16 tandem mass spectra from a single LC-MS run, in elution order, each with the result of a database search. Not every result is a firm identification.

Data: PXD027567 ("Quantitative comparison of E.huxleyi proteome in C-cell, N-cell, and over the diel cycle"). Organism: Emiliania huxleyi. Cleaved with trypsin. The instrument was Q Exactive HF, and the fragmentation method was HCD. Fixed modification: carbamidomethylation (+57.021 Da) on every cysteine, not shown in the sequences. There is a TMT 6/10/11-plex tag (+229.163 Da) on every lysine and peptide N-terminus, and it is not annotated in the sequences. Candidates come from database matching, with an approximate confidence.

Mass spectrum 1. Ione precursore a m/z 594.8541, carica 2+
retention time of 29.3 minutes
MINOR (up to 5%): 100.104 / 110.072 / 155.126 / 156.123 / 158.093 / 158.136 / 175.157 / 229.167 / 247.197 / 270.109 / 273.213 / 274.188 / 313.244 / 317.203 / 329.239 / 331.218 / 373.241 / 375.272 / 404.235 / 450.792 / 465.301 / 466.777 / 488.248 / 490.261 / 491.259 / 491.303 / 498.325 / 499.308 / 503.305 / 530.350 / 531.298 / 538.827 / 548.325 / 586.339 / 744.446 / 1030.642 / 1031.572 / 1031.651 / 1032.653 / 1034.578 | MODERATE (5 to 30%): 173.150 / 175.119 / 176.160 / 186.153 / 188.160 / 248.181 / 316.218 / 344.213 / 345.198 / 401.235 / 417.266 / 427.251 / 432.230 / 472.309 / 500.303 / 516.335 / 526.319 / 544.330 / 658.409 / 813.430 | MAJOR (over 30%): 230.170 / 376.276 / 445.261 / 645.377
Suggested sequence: NTVPGDK
ID confidence: 0.99
Alternatives: nothing close
Modifications: only the fixed ones
Theoretical neutral mass: 1187.6916 Da
Explained intensity: 66%
Cleavages seen: 6 of 6
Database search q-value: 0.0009
Peak identities: 230.170 tag ion, 376.276 y1, 645.377 y4, 445.261 b2, 344.213 b1, 544.330 b3, 417.266 a2, 516.335 a3, 427.251 b2-H2O, 316.218 a1, 526.319 b3-H2O, 813.430 b6, 548.325 y3, 491.303 y2, 531.298 y3-NH3, 744.446 y5, 586.339 parent-NH3++, 270.109 int PGD

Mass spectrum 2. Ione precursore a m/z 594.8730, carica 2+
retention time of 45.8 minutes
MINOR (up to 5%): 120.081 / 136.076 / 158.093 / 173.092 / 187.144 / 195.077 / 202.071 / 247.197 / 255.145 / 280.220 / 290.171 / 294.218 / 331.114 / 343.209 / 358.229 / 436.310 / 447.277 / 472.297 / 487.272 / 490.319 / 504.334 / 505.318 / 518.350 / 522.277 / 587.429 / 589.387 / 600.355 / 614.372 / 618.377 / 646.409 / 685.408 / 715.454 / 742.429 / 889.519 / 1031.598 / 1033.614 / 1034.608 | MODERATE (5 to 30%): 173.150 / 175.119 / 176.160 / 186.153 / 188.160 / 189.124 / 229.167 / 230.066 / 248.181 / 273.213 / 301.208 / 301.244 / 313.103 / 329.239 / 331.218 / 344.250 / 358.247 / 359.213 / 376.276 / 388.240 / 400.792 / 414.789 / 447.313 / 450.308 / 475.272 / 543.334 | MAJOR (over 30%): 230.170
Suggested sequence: EIAAAGAK
ID confidence: 0.99
Alternatives: nothing close
Modifications: only the fixed ones
Theoretical neutral mass: 1187.7280 Da
Explained intensity: 42%
Cleavages seen: 7 of 7
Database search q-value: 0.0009
Peak identities: 230.170 tag ion, 376.276 y1, 359.213 b1, 331.218 a1, 543.334 b3, 447.313 y2, 646.409 y5, 472.297 b2, 504.334 y3, 742.429 b6, 614.372 b4, 685.408 b5

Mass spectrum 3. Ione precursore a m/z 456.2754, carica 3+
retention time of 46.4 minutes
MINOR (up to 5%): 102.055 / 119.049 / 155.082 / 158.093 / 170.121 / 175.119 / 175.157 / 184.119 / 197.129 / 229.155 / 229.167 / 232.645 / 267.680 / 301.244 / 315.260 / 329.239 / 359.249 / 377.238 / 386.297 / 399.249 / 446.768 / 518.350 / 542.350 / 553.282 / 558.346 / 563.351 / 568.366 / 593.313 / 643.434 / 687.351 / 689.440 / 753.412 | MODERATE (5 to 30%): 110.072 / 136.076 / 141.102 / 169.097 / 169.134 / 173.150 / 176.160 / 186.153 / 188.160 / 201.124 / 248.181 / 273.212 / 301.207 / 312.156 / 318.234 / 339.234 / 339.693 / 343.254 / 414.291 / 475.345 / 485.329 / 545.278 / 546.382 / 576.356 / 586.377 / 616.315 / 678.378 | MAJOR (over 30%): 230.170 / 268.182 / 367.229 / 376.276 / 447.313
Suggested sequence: HPVDIEAK
ID confidence: 0.99
Alternatives: nothing close
Modifications: only the fixed ones
Theoretical neutral mass: 1365.8022 Da
Explained intensity: 52%
Cleavages seen: 7 of 7
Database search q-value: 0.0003
Peak identities: 230.170 tag ion, 367.229 b1, 376.276 y1, 447.313 y2, 110.072 imm(H), 339.693 b4++, 339.234 a1, 312.156 int PVD, 576.356 y3, 678.378 b4, 558.346 y3-H2O, 232.645 b2++, 102.055 imm(E), 689.440 y4, 563.351 b3, 184.119 b1++, 359.249 y1-NH3

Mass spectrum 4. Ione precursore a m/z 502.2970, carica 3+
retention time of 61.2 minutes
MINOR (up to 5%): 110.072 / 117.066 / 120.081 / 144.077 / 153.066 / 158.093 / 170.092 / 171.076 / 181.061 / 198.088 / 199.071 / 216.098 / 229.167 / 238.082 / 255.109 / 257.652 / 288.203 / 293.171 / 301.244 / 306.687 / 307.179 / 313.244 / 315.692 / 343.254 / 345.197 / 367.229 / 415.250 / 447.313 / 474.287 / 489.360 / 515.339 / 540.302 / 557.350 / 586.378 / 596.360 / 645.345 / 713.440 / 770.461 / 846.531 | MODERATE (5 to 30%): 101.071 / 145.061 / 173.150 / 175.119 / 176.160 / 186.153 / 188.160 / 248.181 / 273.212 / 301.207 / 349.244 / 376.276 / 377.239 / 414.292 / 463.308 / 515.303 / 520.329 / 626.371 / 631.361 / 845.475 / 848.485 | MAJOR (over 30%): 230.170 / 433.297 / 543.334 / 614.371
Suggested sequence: AIEAVGSQSGK
ID confidence: 0.99
Alternatives: nothing close
Modifications: only the fixed ones
Theoretical neutral mass: 1503.8663 Da
Explained intensity: 65%
Cleavages seen: 9 of 10
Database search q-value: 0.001
Peak identities: 230.170 tag ion, 614.371 b4, 433.297 y2, 543.334 b3, 376.276 y1, 520.329 y3, 301.207 b1, 414.292 b2, 273.212 a1, 145.061 int GS, 631.361 y4-NH3, 101.071 imm(Q), 315.692 y4-H2O++, 713.440 b5, 216.098 int SQ, 198.088 int SQ-H2O, 586.378 a4, 515.339 a3, 596.360 b4-H2O, 770.461 b6, 117.066 int GS-CO

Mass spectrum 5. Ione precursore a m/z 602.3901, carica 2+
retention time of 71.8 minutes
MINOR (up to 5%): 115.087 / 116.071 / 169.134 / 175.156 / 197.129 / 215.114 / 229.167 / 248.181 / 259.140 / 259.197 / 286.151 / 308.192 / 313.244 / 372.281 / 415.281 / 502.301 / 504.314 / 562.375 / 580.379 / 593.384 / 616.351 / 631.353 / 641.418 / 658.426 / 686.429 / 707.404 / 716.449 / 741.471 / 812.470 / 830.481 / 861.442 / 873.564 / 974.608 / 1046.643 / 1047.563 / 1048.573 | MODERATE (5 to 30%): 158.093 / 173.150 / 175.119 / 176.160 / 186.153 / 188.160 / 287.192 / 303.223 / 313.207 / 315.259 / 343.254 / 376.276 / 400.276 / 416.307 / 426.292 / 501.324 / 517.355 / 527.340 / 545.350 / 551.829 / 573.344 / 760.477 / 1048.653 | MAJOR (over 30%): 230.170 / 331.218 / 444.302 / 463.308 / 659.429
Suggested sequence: TLTPVSK
ID confidence: 0.99
Alternatives: nothing close
Modifications: only the fixed ones
Theoretical neutral mass: 1202.7640 Da
Explained intensity: 65%
Cleavages seen: 6 of 6
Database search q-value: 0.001
Peak identities: 230.170 tag ion, 659.429 y4, 331.218 b1, 444.302 b2, 463.308 y2, 545.350 b3, 376.276 y1, 303.223 a1, 416.307 a2, 426.292 b2-H2O, 760.477 y5, 527.340 b3-H2O, 517.355 a3, 873.564 y6, 562.375 y3, 197.129 int PV, 741.471 b5, 593.384 parent-H2O++, 169.134 int PV-CO, 641.418 y4-H2O

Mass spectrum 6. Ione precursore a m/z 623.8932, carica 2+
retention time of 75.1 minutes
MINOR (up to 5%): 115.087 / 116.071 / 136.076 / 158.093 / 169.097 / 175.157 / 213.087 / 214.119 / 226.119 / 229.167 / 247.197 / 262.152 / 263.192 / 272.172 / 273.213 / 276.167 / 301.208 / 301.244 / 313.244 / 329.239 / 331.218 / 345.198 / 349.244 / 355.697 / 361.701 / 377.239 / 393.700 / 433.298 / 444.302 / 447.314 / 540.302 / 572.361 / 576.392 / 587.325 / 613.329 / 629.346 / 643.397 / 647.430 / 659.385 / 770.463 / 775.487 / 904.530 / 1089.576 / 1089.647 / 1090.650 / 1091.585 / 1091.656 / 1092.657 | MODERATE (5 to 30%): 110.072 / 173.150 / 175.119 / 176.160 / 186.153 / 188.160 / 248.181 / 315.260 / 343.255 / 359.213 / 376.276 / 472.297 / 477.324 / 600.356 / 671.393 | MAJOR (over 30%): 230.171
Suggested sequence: LEQAVTK
ID confidence: 0.99
Alternatives: nothing close
Modifications: only the fixed ones
Theoretical neutral mass: 1245.7698 Da
Explained intensity: 54%
Cleavages seen: 6 of 6
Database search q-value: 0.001
Peak identities: 230.171 tag ion, 376.276 y1, 477.324 y2, 472.297 b2, 343.255 b1, 315.260 a1, 600.356 b3, 671.393 b4, 576.392 y3, 647.430 y4, 444.302 a2, 770.463 b5, 904.530 y6, 775.487 y5, 572.361 a3, 643.397 a4

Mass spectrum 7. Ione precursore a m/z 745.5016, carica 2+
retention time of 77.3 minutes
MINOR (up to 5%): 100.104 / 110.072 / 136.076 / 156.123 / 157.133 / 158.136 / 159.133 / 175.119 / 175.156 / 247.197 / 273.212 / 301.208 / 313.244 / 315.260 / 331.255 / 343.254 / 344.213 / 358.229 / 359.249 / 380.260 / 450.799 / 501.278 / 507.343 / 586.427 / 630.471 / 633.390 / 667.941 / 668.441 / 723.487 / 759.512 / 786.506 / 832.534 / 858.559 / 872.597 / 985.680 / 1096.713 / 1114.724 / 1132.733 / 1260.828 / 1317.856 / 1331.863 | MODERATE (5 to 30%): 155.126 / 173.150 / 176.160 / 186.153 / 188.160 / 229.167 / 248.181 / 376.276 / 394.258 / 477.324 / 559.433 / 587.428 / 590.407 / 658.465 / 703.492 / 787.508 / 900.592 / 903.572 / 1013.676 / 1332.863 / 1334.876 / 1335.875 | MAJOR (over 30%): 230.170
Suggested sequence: KAEILTK
ID confidence: 0.99
Alternatives: nothing close
Modifications: only the fixed ones
Theoretical neutral mass: 1488.9848 Da
Explained intensity: 63%
Cleavages seen: 6 of 6
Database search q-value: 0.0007
Peak identities: 230.170 tag ion, 376.276 y1, 587.428 b1, 787.508 b3, 477.324 y2, 900.592 b4, 903.572 y6, 1013.676 b5, 590.407 y3, 559.433 a1, 658.465 b2, 703.492 y4, 872.597 a4, 630.471 a2, 759.512 a3, 832.534 y5, 450.799 b4++, 985.680 a5, 359.249 y1-NH3, 1096.713 b6-H2O, 1114.724 b6, 507.343 b5++

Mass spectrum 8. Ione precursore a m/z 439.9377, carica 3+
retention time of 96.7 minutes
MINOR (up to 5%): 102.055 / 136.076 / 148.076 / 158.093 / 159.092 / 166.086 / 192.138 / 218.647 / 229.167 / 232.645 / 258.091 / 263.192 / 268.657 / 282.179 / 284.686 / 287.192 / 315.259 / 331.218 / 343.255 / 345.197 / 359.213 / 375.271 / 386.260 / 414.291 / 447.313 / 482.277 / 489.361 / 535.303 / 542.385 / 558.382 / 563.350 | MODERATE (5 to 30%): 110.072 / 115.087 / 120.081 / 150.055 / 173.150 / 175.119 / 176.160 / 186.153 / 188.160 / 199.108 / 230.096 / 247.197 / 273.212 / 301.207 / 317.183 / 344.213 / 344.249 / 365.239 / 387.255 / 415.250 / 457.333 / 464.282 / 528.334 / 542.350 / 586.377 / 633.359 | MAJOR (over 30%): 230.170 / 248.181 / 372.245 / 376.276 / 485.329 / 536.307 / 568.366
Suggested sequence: AALTVPCK
ID confidence: 0.99
Alternatives: nothing close
Modifications: only the fixed ones
Theoretical neutral mass: 1316.7892 Da
Explained intensity: 61%
Cleavages seen: 7 of 7
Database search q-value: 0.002
Peak identities: 230.170 tag ion, 376.276 y1, 372.245 b2, 536.307 y2, 568.366 b4-H2O, 485.329 b3, 301.207 b1, 317.183 y3++, 586.377 b4, 633.359 y3, 273.212 a1, 344.249 a2, 457.333 a3, 230.096 int PC-CO, 558.382 a4, 258.091 int PC, 268.657 y2++

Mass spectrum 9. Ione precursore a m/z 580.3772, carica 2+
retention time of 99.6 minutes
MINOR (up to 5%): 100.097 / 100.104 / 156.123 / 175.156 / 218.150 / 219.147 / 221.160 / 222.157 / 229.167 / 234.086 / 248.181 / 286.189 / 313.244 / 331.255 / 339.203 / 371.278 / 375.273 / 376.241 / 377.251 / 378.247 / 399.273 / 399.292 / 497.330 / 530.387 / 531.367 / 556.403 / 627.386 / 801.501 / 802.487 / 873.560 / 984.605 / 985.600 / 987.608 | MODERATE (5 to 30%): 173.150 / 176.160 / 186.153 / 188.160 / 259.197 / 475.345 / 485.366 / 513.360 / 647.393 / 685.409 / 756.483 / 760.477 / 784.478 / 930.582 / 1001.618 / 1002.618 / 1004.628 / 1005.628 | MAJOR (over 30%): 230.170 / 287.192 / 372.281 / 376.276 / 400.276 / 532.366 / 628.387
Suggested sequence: GIIDGVK
ID confidence: 0.80
Alternatives: GLLDGVK - 0.20
These differ only by I and L, which have the same mass.
Peak identities under the best match: 230.170 tag ion, 532.366 y3, 628.387 b4, 287.192 b1, 400.276 b2, 376.276 y1, 372.281 a2, 685.409 b5, 513.360 b3, 647.393 y4, 259.197 a1, 760.477 y5, 485.366 a3, 784.478 b6, 756.483 a6, 475.345 y2, 873.560 y6

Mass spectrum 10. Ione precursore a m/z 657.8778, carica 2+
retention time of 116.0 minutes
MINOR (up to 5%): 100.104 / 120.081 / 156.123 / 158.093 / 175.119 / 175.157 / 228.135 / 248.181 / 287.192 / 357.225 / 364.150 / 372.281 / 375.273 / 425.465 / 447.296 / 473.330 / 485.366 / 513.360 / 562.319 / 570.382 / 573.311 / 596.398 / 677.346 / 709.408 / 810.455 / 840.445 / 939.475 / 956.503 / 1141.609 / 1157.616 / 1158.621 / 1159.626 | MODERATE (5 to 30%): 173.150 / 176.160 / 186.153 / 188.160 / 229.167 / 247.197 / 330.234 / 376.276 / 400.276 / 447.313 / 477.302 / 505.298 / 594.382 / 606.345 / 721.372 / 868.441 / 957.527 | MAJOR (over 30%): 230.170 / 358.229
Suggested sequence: QFTDFAK
ID confidence: 0.99
Alternatives: nothing close
Modifications: only the fixed ones
Theoretical neutral mass: 1313.7385 Da
Explained intensity: 71%
Cleavages seen: 6 of 6
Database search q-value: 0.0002
Peak identities: 230.170 tag ion, 358.229 b1, 594.382 y3, 330.234 a1, 376.276 y1, 721.372 b4, 447.313 y2, 505.298 b2, 477.302 a2, 957.527 y6, 606.345 b3, 868.441 b5, 120.081 imm(F), 810.455 y5, 939.475 b6, 709.408 y4, 364.150 int FTD, 840.445 a5

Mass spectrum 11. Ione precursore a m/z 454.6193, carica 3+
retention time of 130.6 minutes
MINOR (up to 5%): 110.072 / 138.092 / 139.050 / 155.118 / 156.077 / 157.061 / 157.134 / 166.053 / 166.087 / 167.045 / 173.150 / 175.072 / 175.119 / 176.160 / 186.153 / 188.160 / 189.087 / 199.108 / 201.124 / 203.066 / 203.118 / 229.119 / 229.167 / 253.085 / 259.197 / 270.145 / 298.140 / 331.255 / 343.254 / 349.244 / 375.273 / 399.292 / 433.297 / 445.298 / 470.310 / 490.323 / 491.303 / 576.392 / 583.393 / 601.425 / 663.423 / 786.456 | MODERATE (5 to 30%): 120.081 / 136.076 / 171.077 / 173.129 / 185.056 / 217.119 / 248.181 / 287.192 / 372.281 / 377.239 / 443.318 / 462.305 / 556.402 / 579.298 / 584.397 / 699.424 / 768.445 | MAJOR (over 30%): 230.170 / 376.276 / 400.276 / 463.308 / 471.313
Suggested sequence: GLAIDSISK
ID confidence: 0.99
Alternatives: nothing close
Modifications: only the fixed ones
Theoretical neutral mass: 1360.8332 Da
Explained intensity: 73%
Cleavages seen: 8 of 8
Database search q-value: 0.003
Peak identities: 463.308 y2, 471.313 b3, 230.170 tag ion, 376.276 y1, 400.276 b2, 699.424 b5, 584.397 b4, 173.129 int SI-CO, 372.281 a2, 287.192 b1, 768.445 b6-H2O, 443.318 a3, 556.402 a4, 185.056 int DS-H2O, 229.119 int ID, 576.392 y3, 786.456 b6, 445.298 y2-H2O, 259.197 a1, 203.066 int DS, 201.124 int SI, 663.423 y4, 175.072 int DS-CO

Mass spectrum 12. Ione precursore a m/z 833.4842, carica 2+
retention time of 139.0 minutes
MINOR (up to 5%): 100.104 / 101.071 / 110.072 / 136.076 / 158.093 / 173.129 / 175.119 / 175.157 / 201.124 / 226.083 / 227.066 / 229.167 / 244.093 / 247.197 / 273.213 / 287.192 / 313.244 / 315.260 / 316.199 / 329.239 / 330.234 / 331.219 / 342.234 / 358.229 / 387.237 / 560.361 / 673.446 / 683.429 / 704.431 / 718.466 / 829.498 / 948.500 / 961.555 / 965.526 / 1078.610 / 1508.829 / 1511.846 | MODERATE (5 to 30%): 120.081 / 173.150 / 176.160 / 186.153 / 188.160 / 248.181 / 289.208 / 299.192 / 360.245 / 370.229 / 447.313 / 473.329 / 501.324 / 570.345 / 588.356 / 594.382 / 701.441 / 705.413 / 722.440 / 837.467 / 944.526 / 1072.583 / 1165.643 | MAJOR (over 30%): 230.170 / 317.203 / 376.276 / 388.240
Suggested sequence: SAISLQDQFAK
ID confidence: 0.99
Alternatives: nothing close
Modifications: only the fixed ones
Theoretical neutral mass: 1664.9503 Da
Explained intensity: 82%
Cleavages seen: 10 of 10
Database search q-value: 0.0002
Peak identities: 230.170 tag ion, 388.240 b2, 376.276 y1, 317.203 b1, 501.324 b3, 588.356 b4, 360.245 a2, 447.313 y2, 473.329 a3, 289.208 a1, 944.526 b7, 722.440 y4, 570.345 b4-H2O, 594.382 y3, 705.413 y4-NH3, 1072.583 b8, 370.229 b2-H2O, 837.467 y5, 701.441 b5, 1165.643 y8, 120.081 imm(F), 683.429 b5-H2O, 244.093 int QD, 965.526 y6, 829.498 b6, 560.361 a4, 704.431 y4-H2O, 673.446 a5, 948.500 y6-NH3, 201.124 int IS, 1078.610 y7, 101.071 imm(Q), 173.129 int IS-CO

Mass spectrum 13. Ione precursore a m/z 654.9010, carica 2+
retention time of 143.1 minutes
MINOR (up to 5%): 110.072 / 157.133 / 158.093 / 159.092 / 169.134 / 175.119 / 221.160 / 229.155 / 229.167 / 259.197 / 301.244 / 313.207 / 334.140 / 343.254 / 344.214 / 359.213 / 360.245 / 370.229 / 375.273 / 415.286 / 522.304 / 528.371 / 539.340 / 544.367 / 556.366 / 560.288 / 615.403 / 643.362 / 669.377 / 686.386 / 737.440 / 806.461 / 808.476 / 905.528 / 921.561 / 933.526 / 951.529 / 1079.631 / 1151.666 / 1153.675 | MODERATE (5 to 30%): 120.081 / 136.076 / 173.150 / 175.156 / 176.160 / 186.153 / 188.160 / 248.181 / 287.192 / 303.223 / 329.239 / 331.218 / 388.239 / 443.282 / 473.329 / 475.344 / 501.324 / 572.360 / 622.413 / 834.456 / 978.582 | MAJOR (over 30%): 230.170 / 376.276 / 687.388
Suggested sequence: TGLADFVK
ID confidence: 0.99
Alternatives: nothing close
Modifications: only the fixed ones
Theoretical neutral mass: 1307.7855 Da
Explained intensity: 70%
Cleavages seen: 7 of 7
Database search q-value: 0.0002
Peak identities: 230.170 tag ion, 376.276 y1, 687.388 b5, 622.413 y3, 388.239 b2, 501.324 b3, 473.329 a3, 331.218 b1, 475.344 y2, 572.360 b4, 303.223 a1, 834.456 b6, 120.081 imm(F), 978.582 y7, 808.476 y5, 737.440 y4, 933.526 b7, 370.229 b2-H2O, 905.528 a7, 806.461 a6, 544.367 a4, 360.245 a2, 669.377 b5-H2O, 334.140 int ADF, 921.561 y6

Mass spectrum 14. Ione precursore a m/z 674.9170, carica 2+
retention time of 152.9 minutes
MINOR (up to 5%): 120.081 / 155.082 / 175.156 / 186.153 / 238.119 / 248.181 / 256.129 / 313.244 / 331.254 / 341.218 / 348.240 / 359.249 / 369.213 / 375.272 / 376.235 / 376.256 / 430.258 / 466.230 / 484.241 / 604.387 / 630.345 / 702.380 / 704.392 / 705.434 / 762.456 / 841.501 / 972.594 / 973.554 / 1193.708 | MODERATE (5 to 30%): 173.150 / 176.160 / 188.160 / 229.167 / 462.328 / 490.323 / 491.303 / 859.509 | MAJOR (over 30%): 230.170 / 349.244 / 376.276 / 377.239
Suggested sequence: FIPGTLDK
ID confidence: 0.99
Alternatives: nothing close
Modifications: only the fixed ones
Theoretical neutral mass: 1347.8168 Da
Explained intensity: 88%
Cleavages seen: 7 of 7
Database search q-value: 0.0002
Peak identities: 230.170 tag ion, 377.239 b1, 376.276 y1, 349.244 a1, 490.323 b2, 859.509 y6, 462.328 a2, 491.303 y2, 484.241 int PGTLD, 604.387 y3, 256.129 int PGT, 762.456 y5, 155.082 int PG, 705.434 y4, 972.594 y7, 238.119 int PGT-H2O, 359.249 y1-NH3, 841.501 y6-H2O, 973.554 b7, 120.081 imm(F), 369.213 int IPGT, 430.258 y6++

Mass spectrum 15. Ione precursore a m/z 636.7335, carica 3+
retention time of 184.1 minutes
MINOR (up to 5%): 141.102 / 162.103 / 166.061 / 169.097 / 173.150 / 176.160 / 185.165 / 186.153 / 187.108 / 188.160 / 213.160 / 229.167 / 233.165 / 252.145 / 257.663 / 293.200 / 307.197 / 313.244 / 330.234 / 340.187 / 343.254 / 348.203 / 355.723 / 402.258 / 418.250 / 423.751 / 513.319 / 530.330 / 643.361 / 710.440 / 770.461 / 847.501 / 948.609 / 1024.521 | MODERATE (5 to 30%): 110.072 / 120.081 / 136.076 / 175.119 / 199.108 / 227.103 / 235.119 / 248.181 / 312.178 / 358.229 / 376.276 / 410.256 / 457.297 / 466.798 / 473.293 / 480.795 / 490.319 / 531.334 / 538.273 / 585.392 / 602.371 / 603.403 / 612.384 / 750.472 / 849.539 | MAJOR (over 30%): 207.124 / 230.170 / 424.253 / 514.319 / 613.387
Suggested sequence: QVGVPHLVVFLNK
ID confidence: 0.99
Alternatives: nothing close
Modifications: only the fixed ones
Theoretical neutral mass: 1907.1762 Da
Explained intensity: 75%
Cleavages seen: 12 of 12
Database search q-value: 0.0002
Peak identities: 613.387 b4, 424.253 b6++, 207.124 int PH-CO, 230.170 tag ion, 514.319 b3, 110.072 imm(H), 376.276 y1, 235.119 int PH, 585.392 y3-H2O, 490.319 y2, 480.795 b7++, 120.081 imm(F), 603.403 y3, 358.229 b1, 457.297 b2, 750.472 y4, 849.539 y5, 473.293 y2-NH3, 530.330 b8++, 348.203 int PHL, 948.609 y6, 185.165 int LV-CO, 213.160 int LV, 710.440 b5, 330.234 a1, 847.501 b6
Likely also present: TSLAPALPELFPEHR [z=3] - 175.119 y1, 312.178 y2, 418.250 b2, 531.334 b3, 538.273 y4, 602.371 b4, 770.461 b6, 1024.521 y8

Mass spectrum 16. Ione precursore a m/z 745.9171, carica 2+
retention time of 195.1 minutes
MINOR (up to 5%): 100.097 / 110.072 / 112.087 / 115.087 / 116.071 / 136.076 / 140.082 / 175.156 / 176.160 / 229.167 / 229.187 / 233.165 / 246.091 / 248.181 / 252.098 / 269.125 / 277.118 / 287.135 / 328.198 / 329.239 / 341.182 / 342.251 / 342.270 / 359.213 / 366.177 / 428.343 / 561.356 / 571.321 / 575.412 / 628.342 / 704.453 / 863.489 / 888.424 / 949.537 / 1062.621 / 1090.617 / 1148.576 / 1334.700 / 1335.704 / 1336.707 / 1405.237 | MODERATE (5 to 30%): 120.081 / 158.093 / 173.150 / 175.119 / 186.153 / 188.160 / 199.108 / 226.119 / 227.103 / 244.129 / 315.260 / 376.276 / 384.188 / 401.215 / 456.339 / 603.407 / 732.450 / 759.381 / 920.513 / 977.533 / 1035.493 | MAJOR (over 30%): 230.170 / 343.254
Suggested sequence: LLFEMGGIPER
ID confidence: 0.99
Alternatives: nothing close
Modifications: only the fixed ones
Theoretical neutral mass: 1489.8166 Da
Explained intensity: 77%
Cleavages seen: 9 of 10
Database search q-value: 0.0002
Peak identities: 230.170 tag ion, 343.254 b1, 175.119 y1, 315.260 a1, 456.339 b2, 384.188 y3-NH3, 977.533 b7, 227.103 int PE, 199.108 int PE-CO, 603.407 b3, 732.450 b4, 401.215 y3, 759.381 y7, 920.513 b6, 1035.493 y9, 120.081 imm(F), 158.093 y1-NH3, 1148.576 y10, 428.343 a2, 628.342 y6, 863.489 b5, 575.412 a3, 1062.621 a8, 704.453 a4, 1090.617 b8, 287.135 y2-NH3, 888.424 y8, 112.087 imm(R-NH3), 277.118 int FE, 949.537 a7, 571.321 y5, 246.091 int MGG